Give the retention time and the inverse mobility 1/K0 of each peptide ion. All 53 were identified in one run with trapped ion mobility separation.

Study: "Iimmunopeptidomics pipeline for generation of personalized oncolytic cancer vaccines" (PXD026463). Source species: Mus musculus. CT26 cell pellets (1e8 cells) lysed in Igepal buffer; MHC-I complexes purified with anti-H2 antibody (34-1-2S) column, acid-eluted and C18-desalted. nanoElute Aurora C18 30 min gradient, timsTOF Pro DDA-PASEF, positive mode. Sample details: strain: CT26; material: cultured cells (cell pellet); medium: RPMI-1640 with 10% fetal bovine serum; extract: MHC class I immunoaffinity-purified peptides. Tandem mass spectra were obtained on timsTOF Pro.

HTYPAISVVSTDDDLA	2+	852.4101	22.0	1.103
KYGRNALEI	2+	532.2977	12.3	0.907
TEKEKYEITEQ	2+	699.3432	10.2	1.018
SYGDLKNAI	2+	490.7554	16.5	0.857
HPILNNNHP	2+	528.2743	8.9	0.890
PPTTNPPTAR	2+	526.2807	9.5	0.892
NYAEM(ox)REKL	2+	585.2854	9.7	0.947
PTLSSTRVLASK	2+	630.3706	14.1	1.014
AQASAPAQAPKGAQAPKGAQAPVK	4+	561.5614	10.5	0.937
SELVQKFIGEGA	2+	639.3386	20.8	0.941
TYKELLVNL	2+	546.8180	23.0	0.907
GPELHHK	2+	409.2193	9.8	0.777
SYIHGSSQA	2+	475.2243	0.5	0.823
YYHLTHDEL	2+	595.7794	14.2	0.930
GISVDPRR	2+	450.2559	14.0	0.824
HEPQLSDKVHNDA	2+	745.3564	9.5	1.005
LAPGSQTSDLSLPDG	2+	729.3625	21.1	1.015
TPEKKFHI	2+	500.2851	9.2	0.878
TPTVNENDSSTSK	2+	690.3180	8.8	0.967
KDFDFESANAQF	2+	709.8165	21.3	0.988
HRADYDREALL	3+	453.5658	12.4	0.790
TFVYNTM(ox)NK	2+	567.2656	13.6	0.962
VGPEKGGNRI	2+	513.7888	1.7	0.849
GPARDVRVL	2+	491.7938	9.9	0.863
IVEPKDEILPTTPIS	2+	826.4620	22.5	1.106
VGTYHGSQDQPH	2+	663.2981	9.9	0.989
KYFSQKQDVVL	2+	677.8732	14.9	1.017
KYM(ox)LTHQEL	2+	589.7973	11.7	0.923
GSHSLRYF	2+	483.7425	12.3	0.869
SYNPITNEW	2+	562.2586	23.3	0.882
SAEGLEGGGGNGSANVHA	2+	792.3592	11.9	1.045
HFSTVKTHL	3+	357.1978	9.9	0.756
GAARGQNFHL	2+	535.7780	12.4	0.907
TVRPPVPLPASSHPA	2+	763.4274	15.8	1.071
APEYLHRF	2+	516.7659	11.3	0.873
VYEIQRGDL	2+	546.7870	16.0	0.893
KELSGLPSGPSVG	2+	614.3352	16.7	0.944
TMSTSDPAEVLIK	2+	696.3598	20.1	1.000
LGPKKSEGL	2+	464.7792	8.6	0.865
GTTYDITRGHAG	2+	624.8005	12.4	0.953
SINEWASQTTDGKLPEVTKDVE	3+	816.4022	20.8	0.949
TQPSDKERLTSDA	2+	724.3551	9.5	1.002
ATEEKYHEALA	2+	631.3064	10.1	0.969
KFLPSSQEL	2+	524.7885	17.6	0.866
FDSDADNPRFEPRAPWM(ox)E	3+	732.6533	20.1	0.924
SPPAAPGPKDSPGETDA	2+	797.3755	11.8	1.056
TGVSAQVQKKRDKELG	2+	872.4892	3.6	1.166
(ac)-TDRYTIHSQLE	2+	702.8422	16.6	1.004
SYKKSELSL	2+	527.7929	11.4	0.914
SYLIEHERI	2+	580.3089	14.6	0.963
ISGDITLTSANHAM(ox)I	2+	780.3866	19.5	1.035
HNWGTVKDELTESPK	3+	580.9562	14.0	0.927
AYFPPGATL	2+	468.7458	24.0	0.827